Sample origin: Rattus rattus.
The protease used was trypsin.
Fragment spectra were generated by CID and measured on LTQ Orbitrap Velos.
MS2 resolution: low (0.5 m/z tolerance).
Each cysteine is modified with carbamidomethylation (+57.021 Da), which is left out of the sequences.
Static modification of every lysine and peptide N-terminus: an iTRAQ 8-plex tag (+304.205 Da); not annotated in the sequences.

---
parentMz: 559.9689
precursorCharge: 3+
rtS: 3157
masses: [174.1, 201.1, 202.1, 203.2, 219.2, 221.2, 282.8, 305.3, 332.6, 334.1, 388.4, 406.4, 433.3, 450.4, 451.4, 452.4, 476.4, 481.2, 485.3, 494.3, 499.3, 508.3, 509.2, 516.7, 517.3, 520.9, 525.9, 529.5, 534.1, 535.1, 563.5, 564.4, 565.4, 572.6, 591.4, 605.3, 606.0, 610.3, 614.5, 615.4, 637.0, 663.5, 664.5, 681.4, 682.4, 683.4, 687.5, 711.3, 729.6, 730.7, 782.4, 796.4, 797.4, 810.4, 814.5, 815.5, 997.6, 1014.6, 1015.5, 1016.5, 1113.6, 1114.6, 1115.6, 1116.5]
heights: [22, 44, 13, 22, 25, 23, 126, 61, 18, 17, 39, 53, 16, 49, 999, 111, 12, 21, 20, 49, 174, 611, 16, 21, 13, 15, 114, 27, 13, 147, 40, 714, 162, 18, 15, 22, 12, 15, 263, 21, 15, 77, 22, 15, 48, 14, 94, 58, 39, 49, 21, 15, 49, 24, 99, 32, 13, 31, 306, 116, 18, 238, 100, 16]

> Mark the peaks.
451.4 [y1], 564.4 [y2], 282.8 [y2^2], 663.5 [y3], 406.4 [b1], 682.4 [b3], 797.4 [b4], 1015.5 [b5], 508.3 [b5^2], 1114.6 [b6], 614.5 [b7^2], 563.5 [y6-H2O^2], 605.3 [b7-H2O^2], 452.4 [y1 iso1], 565.4 [y2 iso1], 683.4 [b3 iso1], 1016.5 [b5 iso1], 1115.6 [b6 iso1]

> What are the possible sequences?
TEM(ox)DW(diox)VLK
Assignment confidence: fairly confident